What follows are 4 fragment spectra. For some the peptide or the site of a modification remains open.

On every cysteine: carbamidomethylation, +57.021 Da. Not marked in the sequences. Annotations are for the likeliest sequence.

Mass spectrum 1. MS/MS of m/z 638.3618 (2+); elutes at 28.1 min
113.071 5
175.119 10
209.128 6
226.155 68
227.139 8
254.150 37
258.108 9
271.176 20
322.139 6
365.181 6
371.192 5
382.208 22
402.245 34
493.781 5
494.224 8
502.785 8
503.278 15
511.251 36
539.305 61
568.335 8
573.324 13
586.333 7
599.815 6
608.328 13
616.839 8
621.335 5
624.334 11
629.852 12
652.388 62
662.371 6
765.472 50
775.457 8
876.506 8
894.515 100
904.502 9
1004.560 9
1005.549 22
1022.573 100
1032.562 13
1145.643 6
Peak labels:
  113.071 a1
  175.119 y1
  226.155 a2
  254.150 b2
  258.108 int QE
  365.181 b3-NH3
  371.192 int LQE
  382.208 b3
  402.245 y4
  494.224 b4-NH3
  502.785 y9-H2O++
  503.278 y9-NH3++
  511.251 b4
  539.305 y5
  568.335 y10++
  624.334 b5
  629.852 precursor-NH3++
  652.388 y6
  765.472 y7
  876.506 y8-H2O
  894.515 y8
  1004.560 y9-H2O
  1005.549 y9-NH3
  1022.573 y9
Peptide candidates:
1. [Delta:H(2)C(2)]-NLQEILHGAVR (confidence 75%)
Measured neutral mass: 1274.709 Da

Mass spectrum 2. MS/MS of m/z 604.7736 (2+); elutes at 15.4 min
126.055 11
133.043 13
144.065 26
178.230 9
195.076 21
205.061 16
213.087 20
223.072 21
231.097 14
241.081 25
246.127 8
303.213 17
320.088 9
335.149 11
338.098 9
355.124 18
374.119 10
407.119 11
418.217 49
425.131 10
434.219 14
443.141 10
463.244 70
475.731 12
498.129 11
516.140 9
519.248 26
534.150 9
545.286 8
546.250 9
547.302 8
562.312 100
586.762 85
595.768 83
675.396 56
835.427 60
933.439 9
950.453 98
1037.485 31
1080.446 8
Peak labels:
  133.043 C(cam) immonium
  144.065 a1
  231.097 a2
  241.081 b2-H2O
  303.213 y2
  374.119 b3
  418.217 y6++
  463.244 y3
  475.731 y7++
  516.140 b4-H2O
  519.248 y8++
  534.150 b4
  545.286 y4-NH3
  562.312 y4
  595.768 precursor-H2O++
  675.396 y5
  835.427 y6
  950.453 y7
  1037.485 y8
Peptide candidates:
1. [Acetyl]-ESDCLVCRK (confidence 90%)
Calculated mass: 1207.5325 Da
Backbone bonds with an ion: 7 of 8
Measured neutral mass: 1207.533 Da

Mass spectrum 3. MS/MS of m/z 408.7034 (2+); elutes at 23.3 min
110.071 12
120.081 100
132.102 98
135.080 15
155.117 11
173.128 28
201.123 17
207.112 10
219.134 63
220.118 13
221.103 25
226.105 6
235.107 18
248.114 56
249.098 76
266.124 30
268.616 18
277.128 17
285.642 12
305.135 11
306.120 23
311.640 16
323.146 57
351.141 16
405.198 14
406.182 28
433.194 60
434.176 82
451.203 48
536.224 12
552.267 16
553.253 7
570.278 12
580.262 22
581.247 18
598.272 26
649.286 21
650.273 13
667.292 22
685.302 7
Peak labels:
  110.071 H immonium
  120.081 F immonium
  132.102 y1
  201.123 y2-H2O
  207.112 int FS-CO
  219.134 y2
  226.105 b4++
  235.107 int FS
  248.114 b2-H2O
  249.098 b2-NH3
  266.124 b2
  305.135 b3-H2O
  306.120 b3-NH3
  323.146 b3
  433.194 b4-H2O
  434.176 b4-NH3
  451.203 b4
  570.278 a5
  580.262 b5-H2O
  581.247 b5-NH3
  598.272 b5
  667.292 b6-H2O
  685.302 b6
Peptide candidates:
1. QHGQFSL (confidence 98%)
Calculated mass: 815.3926 Da
Backbone bonds with an ion: 5 of 6
Measured neutral mass: 815.392 Da

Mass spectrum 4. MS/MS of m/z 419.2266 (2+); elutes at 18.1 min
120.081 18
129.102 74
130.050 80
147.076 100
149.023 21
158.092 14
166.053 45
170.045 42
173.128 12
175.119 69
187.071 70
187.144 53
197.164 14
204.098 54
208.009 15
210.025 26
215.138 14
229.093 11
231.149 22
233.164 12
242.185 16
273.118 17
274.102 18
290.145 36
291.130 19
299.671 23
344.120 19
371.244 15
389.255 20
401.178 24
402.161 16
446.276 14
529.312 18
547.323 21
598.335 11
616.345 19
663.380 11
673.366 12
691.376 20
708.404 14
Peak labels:
  120.081 F immonium
  130.050 y1-NH3
  147.076 y1
  187.071 y2-NH3
  204.098 y2
  242.185 b2
  273.118 y3-H2O
  274.102 y3-NH3
  291.130 y3
  371.244 b3-H2O
  389.255 b3
  446.276 b4
  529.312 b5-H2O
  547.323 b5
  616.345 b6-H2O
  663.380 a7
  673.366 b7-H2O
  691.376 b7
Peptide candidates:
1. KLFGTSGQ (confidence 99%)
Calculated mass: 836.4392 Da
Backbone bonds with an ion: 6 of 7
Measured neutral mass: 836.439 Da

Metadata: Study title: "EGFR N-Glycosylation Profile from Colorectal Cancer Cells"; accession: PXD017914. organism=Homo sapiens. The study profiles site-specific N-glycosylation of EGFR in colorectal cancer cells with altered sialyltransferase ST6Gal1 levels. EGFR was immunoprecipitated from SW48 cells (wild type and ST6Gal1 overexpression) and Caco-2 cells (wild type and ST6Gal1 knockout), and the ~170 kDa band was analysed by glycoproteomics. Enzymatic digestion was performed using trypsin. Acquired on Orbitrap Fusion with HCD.